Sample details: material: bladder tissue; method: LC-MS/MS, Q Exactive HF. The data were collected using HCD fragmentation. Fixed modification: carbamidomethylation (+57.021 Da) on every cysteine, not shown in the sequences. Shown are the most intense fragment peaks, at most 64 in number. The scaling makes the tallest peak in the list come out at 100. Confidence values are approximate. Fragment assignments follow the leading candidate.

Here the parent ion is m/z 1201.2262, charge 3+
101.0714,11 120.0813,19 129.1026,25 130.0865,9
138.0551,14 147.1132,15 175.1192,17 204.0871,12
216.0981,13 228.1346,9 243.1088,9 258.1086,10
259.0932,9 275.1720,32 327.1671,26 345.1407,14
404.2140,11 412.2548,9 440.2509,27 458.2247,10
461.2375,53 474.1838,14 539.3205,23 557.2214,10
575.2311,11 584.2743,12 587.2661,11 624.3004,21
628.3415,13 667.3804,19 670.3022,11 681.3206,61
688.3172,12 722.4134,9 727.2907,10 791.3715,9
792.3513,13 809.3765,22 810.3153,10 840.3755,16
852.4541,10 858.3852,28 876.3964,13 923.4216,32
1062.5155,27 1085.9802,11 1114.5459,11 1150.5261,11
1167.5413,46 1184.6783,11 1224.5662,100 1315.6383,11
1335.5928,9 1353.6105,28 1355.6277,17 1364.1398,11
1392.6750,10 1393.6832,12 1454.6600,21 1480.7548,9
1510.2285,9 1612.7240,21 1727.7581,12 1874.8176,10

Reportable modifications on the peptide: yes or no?
None.

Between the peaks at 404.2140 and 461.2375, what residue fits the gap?
The separation is 57.0235, consistent with glycine (G) at residue mass 57.0215.

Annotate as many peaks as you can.
y1+ +K at 147.1132 | y3+ +GA at 275.1720 | y4+ +E at 404.2140 | y5+ +G at 461.2375 | y6+ +Y at 624.3004 | y7+ +G at 681.3206 | y8+ +Q at 809.3765 | y9+ +N at 923.4216 | y11+ +PF at 1167.5413 | y11++ at 584.2743 | y12+ +G at 1224.5662 | y13+ +E at 1353.6105 | y14+ +T at 1454.6600 | y16+ +GT at 1612.7240 | y17+ +D at 1727.7581 | y18+ +F at 1874.8176 | b4+ at 458.2247 | b5+ +E at 587.2661 | b6+ +T at 688.3172 | b8+ +ST at 876.3964 | b12+ at 1315.6383 | y1-H2O+ at 129.1026 | y1-NH3+ at 130.0865 | y8-H2O+ at 791.3715 | y8-NH3+ at 792.3513 | y11-NH3+ at 1150.5261 | y13-H2O+ at 1335.5928 | y22-NH3++ at 1085.9802 | b6-H2O+ at 670.3022 | b8-H2O+ at 858.3852 | int SQ at 216.0981 | int VQ at 228.1346 | int NQ at 243.1088 | int QE at 258.1086 | int EE at 259.0932 | int PTQ at 327.1671 | int SQE at 345.1407 | int PTQL at 440.2509 | int SQEE at 474.1838 | int PTQLV at 539.3205 | int PTQLVQ at 667.3804 | Q immonium at 101.0714 | F immonium at 120.0813

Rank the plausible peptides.
ISQEETSTPTQLVQGGAFDGTTEGPFNQGYGEGAK (high)

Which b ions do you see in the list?
b4, b5, b6, b8 and b12.

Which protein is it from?
EH domain-containing protein 4 (EHD4, Q9H223), residues 400 to 434.

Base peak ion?
The peak at m/z 1224.5662 is assigned to y12+, which represents the last 12 residues (GPFNQGYGEGAK), charge 1+.

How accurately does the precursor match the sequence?
We calculate m/z 1201.2237, so the error is +2.1 ppm.